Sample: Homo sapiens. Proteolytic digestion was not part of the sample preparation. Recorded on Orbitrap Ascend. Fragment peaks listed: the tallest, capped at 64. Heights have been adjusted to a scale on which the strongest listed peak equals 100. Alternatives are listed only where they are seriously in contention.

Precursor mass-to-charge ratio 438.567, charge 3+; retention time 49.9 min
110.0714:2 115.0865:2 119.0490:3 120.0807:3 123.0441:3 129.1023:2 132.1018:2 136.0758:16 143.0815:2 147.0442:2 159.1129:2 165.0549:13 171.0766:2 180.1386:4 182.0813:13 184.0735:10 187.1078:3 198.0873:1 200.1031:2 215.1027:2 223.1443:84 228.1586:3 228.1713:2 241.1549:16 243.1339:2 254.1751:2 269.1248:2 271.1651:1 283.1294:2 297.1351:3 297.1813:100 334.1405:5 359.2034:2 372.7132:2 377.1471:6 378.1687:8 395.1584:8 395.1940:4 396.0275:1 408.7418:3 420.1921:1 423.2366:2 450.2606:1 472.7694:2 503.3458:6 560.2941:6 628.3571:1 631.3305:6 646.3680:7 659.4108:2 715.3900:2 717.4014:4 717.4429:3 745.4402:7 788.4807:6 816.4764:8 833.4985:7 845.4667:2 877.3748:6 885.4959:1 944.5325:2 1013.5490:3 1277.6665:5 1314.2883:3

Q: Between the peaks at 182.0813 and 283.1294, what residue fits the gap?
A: gap=101.0481; residue=threonine (T); residue mass=101.0477

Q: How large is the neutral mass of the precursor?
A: A neutral mass of 1312.679 Da follows from (m/z − 1.00728) × 3.

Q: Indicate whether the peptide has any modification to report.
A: None to report.

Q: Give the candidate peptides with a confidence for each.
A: RKFVDVAQSTY [secure, 99%]

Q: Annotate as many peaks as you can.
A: imm. Y at 136.0758, y1 at 182.0813, b7 at 816.4764, b6 at 745.4402, b5 at 646.3680, a7 at 788.4807, a6 at 717.4429, imm. F at 120.0807, b7^2+ at 408.7418, b9-18 at 1013.5490, y2 at 283.1294, b8 at 944.5325, b8^2+ at 472.7694, b5-18 at 628.3571

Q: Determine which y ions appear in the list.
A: y1 and y2.